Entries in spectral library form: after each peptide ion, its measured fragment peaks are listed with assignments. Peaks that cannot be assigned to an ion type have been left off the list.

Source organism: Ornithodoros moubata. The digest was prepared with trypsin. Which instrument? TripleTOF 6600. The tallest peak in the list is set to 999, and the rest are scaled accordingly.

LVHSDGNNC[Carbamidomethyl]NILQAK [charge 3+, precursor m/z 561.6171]
m/z 110.071 (I=294) <imm. H>
m/z 129.102 (I=217) <y(1)-H2O>
m/z 130.086 (I=140) <y(1)-NH3>
m/z 133.043 (I=231) <imm. C(cam)>
m/z 147.114 (I=250) <y(1)>
m/z 185.165 (I=130) <a(2)>
m/z 200.141 (I=174) <y(2)-H2O>
m/z 218.152 (I=491) <y(2)>
m/z 228.137 (I=106) <internal NI>
m/z 242.152 (I=127) <internal LQ>
m/z 275.086 (I=120) <internal NC[Carbamidomethyl]>
m/z 313.192 (I=92) <internal LQA>
m/z 328.203 (I=169) <y(3)-H2O>
m/z 329.186 (I=371) <y(3)-NH3>
m/z 346.212 (I=404) <y(3)>
m/z 350.222 (I=277) <b(3)>
m/z 388.172 (I=106) <internal C[Carbamidomethyl]NI>
m/z 410.687 (I=183) <b(8)-NH3++>
m/z 419.200 (I=212) <b(8)++>
m/z 437.254 (I=91) <b(4)>
m/z 459.298 (I=999) <y(4)>
m/z 572.381 (I=425) <y(5)>
m/z 609.307 (I=150) <b(6)>
m/z 669.393 (I=125) <y(6)-NH3>
m/z 686.427 (I=414) <y(6)>
m/z 723.349 (I=404) <b(7)>
m/z 820.367 (I=122) <b(8)-NH3>
m/z 837.392 (I=197) <b(8)>
m/z 1094.445 (I=159) <b(10)-NH3>
Confidence in the match: confident, 99%

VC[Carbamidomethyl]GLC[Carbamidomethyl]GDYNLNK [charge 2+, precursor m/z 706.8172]
m/z 129.105 (I=173) <y(1)-H2O>
m/z 133.043 (I=293) <imm. C(cam)>
m/z 147.111 (I=103) <y(1)>
m/z 232.111 (I=276) <a(2)>
m/z 244.128 (I=207) <y(2)-NH3>
m/z 260.110 (I=655) <b(2)>
m/z 261.151 (I=433) <y(2)>
m/z 317.135 (I=999) <b(3)>
m/z 374.245 (I=208) <y(3)>
m/z 402.216 (I=173) <a(4)>
m/z 430.206 (I=155) <b(4)>
m/z 488.286 (I=71) <y(4)>
m/z 651.357 (I=104) <y(5)>
m/z 806.382 (I=51) <y(7)-NH3>
m/z 823.393 (I=217) <y(7)>
m/z 1153.505 (I=115) <y(10)>
Confidence in the match: confident, 99%

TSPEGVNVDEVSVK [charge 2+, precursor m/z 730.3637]
m/z 147.117 (I=347) <y(1)>
m/z 161.098 (I=125) <a(2)>
m/z 189.090 (I=157) <b(2)>
m/z 246.184 (I=184) <y(2)>
m/z 333.210 (I=337) <y(3)>
m/z 432.287 (I=188) <y(4)>
m/z 571.279 (I=94) <b(6)>
m/z 627.827 (I=188) <y(12)-NH3++>
m/z 676.375 (I=210) <y(6)>
m/z 685.325 (I=63) <b(7)>
m/z 889.470 (I=220) <y(8)>
m/z 1045.564 (I=188) <y(10)>
m/z 1271.639 (I=999) <y(12)>
Confidence in the match: confident, 99%

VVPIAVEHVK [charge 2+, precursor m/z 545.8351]
m/z 171.143 (I=192) <a(2)>
m/z 199.141 (I=84) <b(2)>
m/z 211.141 (I=201) <internal PI>
m/z 366.180 (I=84) <internal VEH>
m/z 383.246 (I=75) <y(3)>
m/z 611.371 (I=43) <y(5)>
m/z 682.379 (I=299) <y(6)>
m/z 795.442 (I=78) <y(7)>
m/z 892.527 (I=999) <y(8)>
m/z 893.535 (I=32) <y(8) 13C>
m/z 893.539 (I=53) <y(8) 13C>
Confidence in the match: confident, 99%